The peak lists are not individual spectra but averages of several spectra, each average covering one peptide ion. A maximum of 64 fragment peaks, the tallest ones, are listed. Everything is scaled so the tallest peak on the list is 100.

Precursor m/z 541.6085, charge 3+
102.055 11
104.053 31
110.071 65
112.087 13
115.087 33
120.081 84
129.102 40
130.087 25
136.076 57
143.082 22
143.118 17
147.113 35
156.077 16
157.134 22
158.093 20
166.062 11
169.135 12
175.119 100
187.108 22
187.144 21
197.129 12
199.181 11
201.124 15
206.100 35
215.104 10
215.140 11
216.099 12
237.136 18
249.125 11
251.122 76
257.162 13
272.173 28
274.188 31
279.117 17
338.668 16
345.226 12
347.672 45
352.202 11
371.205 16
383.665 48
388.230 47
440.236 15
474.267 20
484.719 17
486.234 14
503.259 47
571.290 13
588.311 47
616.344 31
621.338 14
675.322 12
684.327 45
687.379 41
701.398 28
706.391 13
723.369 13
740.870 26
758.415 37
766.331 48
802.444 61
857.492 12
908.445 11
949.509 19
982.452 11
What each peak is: {"175.119": "y1", "274.188": "y2", "388.230": "y3", "503.259": "y4", "616.344": "y5", "687.379": "y6", "758.415": "y7", "857.492": "y8", "684.327": "y13 2+", "740.870": "y14 2+", "143.082": "b2", "766.331": "b8", "158.093": "y1-NH3", "257.162": "y2-NH3", "371.205": "y3-NH3", "486.234": "y4-NH3", "675.322": "y13-H2O 2+", "115.087": "a2", "112.087": "imm(R-NH3)"}
Potential peptides:
#1 AAISQASDVAALDNVR + a sodium ion in place of a proton (+21.982 Da) (site open) | almost certain, 99%

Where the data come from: The sample material stems from Escherichia coli. For these spectra the fragmentation method was HCD.